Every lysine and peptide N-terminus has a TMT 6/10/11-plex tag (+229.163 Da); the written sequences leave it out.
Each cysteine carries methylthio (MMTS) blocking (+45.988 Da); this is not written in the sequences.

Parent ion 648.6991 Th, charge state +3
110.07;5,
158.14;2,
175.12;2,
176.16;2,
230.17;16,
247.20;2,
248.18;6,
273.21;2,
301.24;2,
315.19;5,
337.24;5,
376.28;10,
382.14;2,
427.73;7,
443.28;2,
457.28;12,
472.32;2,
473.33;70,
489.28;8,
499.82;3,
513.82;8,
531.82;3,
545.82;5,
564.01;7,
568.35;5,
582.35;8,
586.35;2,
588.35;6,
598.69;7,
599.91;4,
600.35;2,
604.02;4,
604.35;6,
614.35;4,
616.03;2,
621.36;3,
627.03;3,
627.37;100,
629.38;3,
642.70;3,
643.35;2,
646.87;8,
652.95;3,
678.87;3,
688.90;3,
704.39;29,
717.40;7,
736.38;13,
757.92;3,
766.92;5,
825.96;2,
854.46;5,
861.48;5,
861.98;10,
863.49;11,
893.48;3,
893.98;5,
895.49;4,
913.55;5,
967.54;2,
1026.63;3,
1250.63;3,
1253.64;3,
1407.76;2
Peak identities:
y1 376.28
y2 473.33
y3 588.35
y4 717.40
y5 854.46
y5(2+) 427.73
y6 967.54
b4(2+) 489.28
b5(2+) 545.82
b6(2+) 614.35
b7(2+) 678.87
b8(2+) 736.38
b4-CH4SO 913.55
b5-CH4SO 1026.63
b8-CH4SO 1407.76
parent-CH4SO(3+) 627.37
parent-H2O(3+) 642.70
internal HED 382.14
imm H 110.07
whole tag 230.17
Ranked matches:
#1 NKM(+15.99)EIHEDPK, probability 0.99
Mods: oxidation on M3; Molecular formula: C76[13C]12H145N18[15N]3O25S; Monoisotopic mass: 1943.0755 Da; Precursor mass error: -0.0 ppm; Explained intensity: 57%; Bond coverage: 6 of 9; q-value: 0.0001; Residues the ladder does not order: N1-E4

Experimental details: Sample origin: Mus musculus. Sample conditions: strain: C57BL/6J; material: quadriceps muscle; extract: TiO2 phosphopeptide enrichment (acetyl-lysine flow-through); sex: male; mixed groups: young, aged, aged + Corylin, pooled reference. The peptides result from digestion with trypsin. Acquired on Orbitrap Fusion Lumos.